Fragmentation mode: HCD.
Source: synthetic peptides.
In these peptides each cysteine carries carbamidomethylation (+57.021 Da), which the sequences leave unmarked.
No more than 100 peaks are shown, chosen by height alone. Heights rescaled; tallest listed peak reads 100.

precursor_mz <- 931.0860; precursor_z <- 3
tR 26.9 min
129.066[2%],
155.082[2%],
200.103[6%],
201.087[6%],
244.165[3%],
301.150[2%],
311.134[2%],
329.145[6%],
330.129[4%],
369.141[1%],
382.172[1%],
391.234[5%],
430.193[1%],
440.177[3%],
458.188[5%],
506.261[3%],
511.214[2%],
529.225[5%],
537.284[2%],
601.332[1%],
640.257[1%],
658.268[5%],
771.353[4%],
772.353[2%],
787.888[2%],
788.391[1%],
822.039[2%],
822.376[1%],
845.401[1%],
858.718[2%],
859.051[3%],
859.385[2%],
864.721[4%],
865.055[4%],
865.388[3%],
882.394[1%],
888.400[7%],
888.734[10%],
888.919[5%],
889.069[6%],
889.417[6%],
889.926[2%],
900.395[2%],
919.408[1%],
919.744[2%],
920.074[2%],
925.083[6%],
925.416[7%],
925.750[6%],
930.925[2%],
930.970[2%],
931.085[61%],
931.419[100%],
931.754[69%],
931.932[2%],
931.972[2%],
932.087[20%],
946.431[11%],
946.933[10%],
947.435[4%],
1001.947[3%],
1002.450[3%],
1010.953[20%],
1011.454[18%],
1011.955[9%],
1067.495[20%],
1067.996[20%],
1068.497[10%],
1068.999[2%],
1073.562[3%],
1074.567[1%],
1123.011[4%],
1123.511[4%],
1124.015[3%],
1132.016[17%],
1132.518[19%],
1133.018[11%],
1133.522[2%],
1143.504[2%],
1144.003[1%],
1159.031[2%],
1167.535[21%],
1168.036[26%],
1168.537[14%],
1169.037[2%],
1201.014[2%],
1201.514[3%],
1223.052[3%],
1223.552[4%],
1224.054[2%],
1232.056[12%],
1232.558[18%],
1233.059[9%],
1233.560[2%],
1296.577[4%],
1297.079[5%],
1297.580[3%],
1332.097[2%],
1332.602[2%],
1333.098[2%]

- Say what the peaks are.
  129.066 → b2
200.103 → b3
201.087 → internal-AE
244.165 → y2
301.150 → a4
311.134 → b4-H2O
329.145 → b4
330.129 → internal-AEE
391.234 → y3
430.193 → a5
440.177 → b5-H2O
458.188 → b5
506.261 → y4
511.214 → b6-H2O
529.225 → b6
537.284 → y9^2
601.332 → y10^2
640.257 → b7-H2O
658.268 → b7
771.353 → b8
772.353 → b8 M+1
787.888 → y13^2
788.391 → y13^2 M+1
845.401 → y14^2
864.721 → y22^3
865.055 → y22^3 M+1
865.388 → y22^3 M+2
888.400 → y23^3
888.734 → y23^3 M+1
888.919 → y15^2
889.069 → y23^3 M+2
889.417 → y15^2 M+1
889.926 → y15^2 M+2
900.395 → b9
925.083 → prec-H2O^3
925.416 → prec-H2O^3 M+1
925.750 → prec-H2O^3 M+2
931.085 → prec^3
931.419 → prec^3 M+1
931.754 → prec^3 M+2
932.087 → prec^3 M+3
946.431 → y16^2
946.933 → y16^2 M+1
947.435 → y16^2 M+2
1001.947 → y17-H2O^2
1002.450 → y17-H2O^2 M+1
1010.953 → y17^2
1011.454 → y17^2 M+1
1011.955 → y17^2 M+2
1067.495 → y18^2
1067.996 → y18^2 M+1
1068.497 → y18^2 M+2
1068.999 → y18^2 M+3
1073.562 → y9
1074.567 → y9 M+1
1123.011 → y19-H2O^2
1123.511 → y19-H2O^2 M+1
1124.015 → y19-H2O^2 M+2
1132.016 → y19^2
1132.518 → y19^2 M+1
1133.018 → y19^2 M+2
1133.522 → y19^2 M+3
1143.504 → b21^2
1144.003 → b21^2 M+1
1159.031 → y20-NH3^2
1167.535 → y20^2
1168.036 → y20^2 M+1
1168.537 → y20^2 M+2
1169.037 → y20^2 M+3
1201.014 → b22^2
1201.514 → b22^2 M+1
1223.052 → y21-H2O^2
1223.552 → y21-H2O^2 M+1
1224.054 → y21-H2O^2 M+2
1232.056 → y21^2
1232.558 → y21^2 M+1
1233.059 → y21^2 M+2
1233.560 → y21^2 M+3
1296.577 → y22^2
1297.079 → y22^2 M+1
1297.580 → y22^2 M+2
1332.097 → y23^2
1332.602 → y23^2 M+1
1333.098 → y23^2 M+2

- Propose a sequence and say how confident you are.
  GAAEEAELEDSDDEEKPVKQDDFPK (99%)